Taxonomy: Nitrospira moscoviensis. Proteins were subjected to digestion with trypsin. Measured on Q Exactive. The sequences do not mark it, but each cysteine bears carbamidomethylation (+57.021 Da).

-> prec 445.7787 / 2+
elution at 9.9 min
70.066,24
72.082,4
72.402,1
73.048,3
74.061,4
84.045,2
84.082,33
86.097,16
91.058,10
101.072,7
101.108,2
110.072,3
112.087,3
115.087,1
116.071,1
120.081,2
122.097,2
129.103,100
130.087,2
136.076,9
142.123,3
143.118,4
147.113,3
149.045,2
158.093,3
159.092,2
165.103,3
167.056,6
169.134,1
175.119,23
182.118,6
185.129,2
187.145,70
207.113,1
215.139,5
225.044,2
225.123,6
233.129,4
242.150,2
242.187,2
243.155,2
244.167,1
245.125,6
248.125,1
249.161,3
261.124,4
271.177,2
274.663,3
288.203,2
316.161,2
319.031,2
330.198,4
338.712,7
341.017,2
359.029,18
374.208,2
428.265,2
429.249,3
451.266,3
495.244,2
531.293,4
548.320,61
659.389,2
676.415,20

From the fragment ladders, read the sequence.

Neutral precursor mass: 889.543 Da, from m/z 445.7787 at charge 2+.

y ions: C-terminus first, starting mass water plus a proton (19.018):
y1 175.119: +156.101 = R
y2 288.203: +113.084 = L/I
y3 451.266: +163.063 = Y
y4 548.320: +97.054 = P
y5 676.415: +128.095 = K
Mass difference, last y ion to MH+: 214.14 = a gap that could be L/I + T

Sequence with mass gaps: [214.14]KPYLR. Any L could be I.

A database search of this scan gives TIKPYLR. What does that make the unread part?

TI weighs 214.132, for the gap of 214.14.
Calculated mass 889.539 Da; observed 889.543 Da.

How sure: 99%
Fragment ions: Imm-P at 70.066 | a1 at 74.061 | Imm-K-NH3 at 84.082 | Imm-L/I at 86.097 | Imm-K at 101.108 | Imm-R-NH3 at 112.087 | Imm-Y at 136.076 | y1-NH3 at 158.093 | y1 at 175.119 | a2 at 187.145 | b2 at 215.139 | int PY-CO at 233.129 | int IK at 242.187 | int PY at 261.124 | y2-NH3 at 271.177 | y4²⁺ at 274.663 | y2 at 288.203 | y5-NH3²⁺ at 330.198 | y5²⁺ at 338.712 | int PYL at 374.208 | y3 at 451.266 | y4-NH3 at 531.293 | y4 at 548.320 | y5-NH3 at 659.389 | y5 at 676.415